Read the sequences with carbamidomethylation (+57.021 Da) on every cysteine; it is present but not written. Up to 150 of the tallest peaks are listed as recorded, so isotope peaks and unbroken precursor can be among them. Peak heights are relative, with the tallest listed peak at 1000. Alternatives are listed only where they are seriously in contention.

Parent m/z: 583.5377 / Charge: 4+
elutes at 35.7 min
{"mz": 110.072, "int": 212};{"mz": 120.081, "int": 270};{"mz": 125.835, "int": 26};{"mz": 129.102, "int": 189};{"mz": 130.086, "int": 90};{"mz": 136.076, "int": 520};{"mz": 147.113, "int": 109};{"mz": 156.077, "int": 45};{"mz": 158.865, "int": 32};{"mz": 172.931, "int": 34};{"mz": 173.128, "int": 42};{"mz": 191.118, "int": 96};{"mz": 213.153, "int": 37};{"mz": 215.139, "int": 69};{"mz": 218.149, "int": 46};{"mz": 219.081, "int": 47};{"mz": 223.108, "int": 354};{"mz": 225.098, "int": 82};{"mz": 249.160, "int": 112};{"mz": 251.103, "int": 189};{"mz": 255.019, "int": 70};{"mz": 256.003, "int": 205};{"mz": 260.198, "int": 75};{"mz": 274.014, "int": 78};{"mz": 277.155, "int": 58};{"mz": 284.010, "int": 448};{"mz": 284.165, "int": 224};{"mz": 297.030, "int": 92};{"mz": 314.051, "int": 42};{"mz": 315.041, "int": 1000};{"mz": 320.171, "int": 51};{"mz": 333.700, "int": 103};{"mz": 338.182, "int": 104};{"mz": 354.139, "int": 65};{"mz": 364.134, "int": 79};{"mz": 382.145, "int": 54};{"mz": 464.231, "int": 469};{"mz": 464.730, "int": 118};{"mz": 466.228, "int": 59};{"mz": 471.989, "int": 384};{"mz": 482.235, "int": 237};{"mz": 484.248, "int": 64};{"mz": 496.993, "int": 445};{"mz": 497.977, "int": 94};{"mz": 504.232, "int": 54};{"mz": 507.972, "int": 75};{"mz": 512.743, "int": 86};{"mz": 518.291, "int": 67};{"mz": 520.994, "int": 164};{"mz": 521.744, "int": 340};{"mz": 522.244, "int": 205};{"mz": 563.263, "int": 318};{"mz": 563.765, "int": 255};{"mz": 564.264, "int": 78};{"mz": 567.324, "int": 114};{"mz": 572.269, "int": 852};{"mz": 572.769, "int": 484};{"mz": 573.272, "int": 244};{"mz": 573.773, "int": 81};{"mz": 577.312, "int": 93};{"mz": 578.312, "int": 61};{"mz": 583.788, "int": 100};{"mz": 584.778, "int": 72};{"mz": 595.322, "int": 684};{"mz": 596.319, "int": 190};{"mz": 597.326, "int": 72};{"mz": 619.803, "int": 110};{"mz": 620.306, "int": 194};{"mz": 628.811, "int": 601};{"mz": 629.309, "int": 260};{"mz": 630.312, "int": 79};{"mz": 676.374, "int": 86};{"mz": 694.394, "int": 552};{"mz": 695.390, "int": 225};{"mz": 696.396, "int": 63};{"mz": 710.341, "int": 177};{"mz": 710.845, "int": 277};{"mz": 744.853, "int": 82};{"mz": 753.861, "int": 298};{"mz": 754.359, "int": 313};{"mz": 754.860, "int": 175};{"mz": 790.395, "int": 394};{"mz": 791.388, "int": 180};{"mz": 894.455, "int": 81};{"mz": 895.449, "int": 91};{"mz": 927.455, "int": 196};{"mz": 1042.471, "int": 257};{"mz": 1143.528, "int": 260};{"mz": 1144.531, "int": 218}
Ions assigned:
| m/z | ion |
|---|---|
| 147.113 | y1 +K |
| 260.198 | y2 +I |
| 790.395 | y7 |
| 927.455 | y8 +H |
| 464.231 | y8 2+ |
| 521.744 | y9 2+ +N(+0.98) |
| 1143.528 | y10 +T |
| 572.269 | y10 2+ |
| 628.811 | y11 2+ +I |
| 710.341 | y12 2+ +Y |
| 753.861 | y13 2+ +S |
| 338.182 | b3 +SIH |
| 482.235 | b5 +SG |
| 595.322 | b6 +I |
| 694.394 | b7 +V |
| 129.102 | y1-H2O |
| 130.086 | y1-NH3 |
| 512.743 | y9-H2O 2+ |
| 563.263 | y10-H2O 2+ |
| 619.803 | y11-H2O 2+ |
| 744.853 | y13-H2O 2+ |
| 320.171 | b3-H2O |
| 577.312 | b6-H2O |
| 676.374 | b7-H2O |
| 894.455 | b9-H2O |
| 173.128 | a2 |
| 567.324 | a6 |
| 215.139 | IT internal |
| 219.081 | MS internal |
| 223.108 | SY-CO internal |
| 225.098 | HS internal |
| 249.160 | YI-CO internal |
| 251.103 | SY internal |
| 277.155 | YI internal |
| 354.139 | TN(+0.98)H internal |
| 364.134 | MSY-H2O internal |
| 382.145 | MSY internal |
| 110.072 | H immonium |
| 136.076 | Y immonium |
| 464.730 | y8 2+ iso1 |
| 522.244 | y9 2+ iso1 |
| 563.765 | y10-H2O 2+ iso1 |
| 564.264 | y10-H2O 2+ iso2 |
| 572.769 | y10 2+ iso1 |
| 573.272 | y10 2+ iso2 |
| 573.773 | y10 2+ iso3 |
| 578.312 | b6-H2O iso1 |
| 629.309 | y11 2+ iso1 |
| 695.390 | b7 iso1 |
| 696.396 | b7 iso2 |
| 710.845 | y12 2+ iso1 |
| 754.359 | y13 2+ iso1 |
| 754.860 | y13 2+ iso2 |
| 1144.531 | y10 iso1 |
Candidates: {"SIHSGIVMSYITN(+0.98)HGSEEQIK": "99%"}
Modified residues: deamidation on N13
Monoisotopic mass: 2330.1213 Da
Precursor error: +0.2 ppm

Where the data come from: The biological material was derived from Homo sapiens. For these spectra the fragmentation method was HCD.